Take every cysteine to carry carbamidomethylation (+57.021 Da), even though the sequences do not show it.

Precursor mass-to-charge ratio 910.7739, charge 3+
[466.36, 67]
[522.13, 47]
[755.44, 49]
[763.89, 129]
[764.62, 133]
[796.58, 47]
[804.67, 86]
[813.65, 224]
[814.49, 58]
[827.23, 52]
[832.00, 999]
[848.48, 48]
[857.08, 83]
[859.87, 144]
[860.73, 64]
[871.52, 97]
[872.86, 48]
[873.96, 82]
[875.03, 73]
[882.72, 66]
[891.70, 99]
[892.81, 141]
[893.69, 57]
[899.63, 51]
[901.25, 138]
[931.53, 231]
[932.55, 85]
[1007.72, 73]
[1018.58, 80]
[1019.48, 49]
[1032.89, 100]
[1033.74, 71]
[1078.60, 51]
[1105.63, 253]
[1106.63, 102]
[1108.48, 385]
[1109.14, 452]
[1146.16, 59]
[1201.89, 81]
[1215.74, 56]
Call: SQLPSLEQDGGTQNAVSSPGMTQELR [tentative]
Measured neutral mass: 2729.300 Da
Peak identities: 466.36 (y8^2+), 755.44 (b7), 763.89 (b15^2+), 804.67 (b16-H2O^2+), 813.65 (b16^2+), 857.08 (b17^2+), 891.70 (b18-H2O^2+), 931.53 (y8), 932.55 (y8 iso1), 1018.58 (y9), 1019.48 (y9 iso1), 1105.63 (y10), 1106.63 (y10 iso1), 1109.14 (y21^2+), 1201.89 (y23^2+)

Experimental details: Sample from Rattus norvegicus. Neonatal rat cardiomyocytes were transfected with pre-miR-132 or a negative control miRNA to study how miR-132 overexpression changes the membrane proteome. The proteomic data support a larger study of antimiR-132 as a heart failure therapy. Experimental condition: material: neonatal rat cardiomyocytes, membrane protein fraction. The digestion used trypsin. Note that the instrument was Orbitrap Fusion Lumos. Low-resolution MS/MS; allow 0.5 m/z on fragment masses.